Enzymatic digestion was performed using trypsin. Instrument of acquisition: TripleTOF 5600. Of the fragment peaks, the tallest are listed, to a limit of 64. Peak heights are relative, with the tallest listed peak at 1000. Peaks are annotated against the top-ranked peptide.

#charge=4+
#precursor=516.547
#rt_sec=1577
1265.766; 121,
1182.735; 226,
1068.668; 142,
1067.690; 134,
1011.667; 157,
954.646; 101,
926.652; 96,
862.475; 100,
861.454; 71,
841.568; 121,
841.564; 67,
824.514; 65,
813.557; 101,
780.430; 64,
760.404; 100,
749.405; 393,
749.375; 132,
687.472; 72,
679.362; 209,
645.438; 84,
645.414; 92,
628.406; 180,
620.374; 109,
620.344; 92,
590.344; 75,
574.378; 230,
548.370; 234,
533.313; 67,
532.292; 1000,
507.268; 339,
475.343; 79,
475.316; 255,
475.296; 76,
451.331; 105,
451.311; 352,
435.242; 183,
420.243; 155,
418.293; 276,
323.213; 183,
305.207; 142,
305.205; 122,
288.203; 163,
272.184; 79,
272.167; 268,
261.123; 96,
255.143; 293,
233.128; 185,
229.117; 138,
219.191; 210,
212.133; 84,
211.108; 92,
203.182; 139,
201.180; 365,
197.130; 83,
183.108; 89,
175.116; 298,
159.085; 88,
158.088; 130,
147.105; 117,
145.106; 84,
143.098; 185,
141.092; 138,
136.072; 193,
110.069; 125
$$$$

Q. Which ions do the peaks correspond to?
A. 175.116: y1 +R, 272.167: y2 +P, 435.242: y3 +Y, 532.292: y4 +P, 679.362: y5 +F, 418.293: b1 +(+304.21)-L, 645.438: b3 +AR, 841.564: b5 +PV, 954.646: b6 +L, 1011.667: b7 +G, 1068.668: b8 +G, 1182.735: b9 +N, 255.143: y2-NH3, 628.406: b3-NH3, 1265.766: b10-H2O, 926.652: a6

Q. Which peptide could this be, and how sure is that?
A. (+304.21)-LARPVLGGNTTFPYPR (0.99)

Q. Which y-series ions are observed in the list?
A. y1, y2, y3, y4 and y5.

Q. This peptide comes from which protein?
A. Lipoxygenase (Ahy_B09g095845, A0A444XH89), residues 229 to 244 (other genes whose proteins hold it: 2).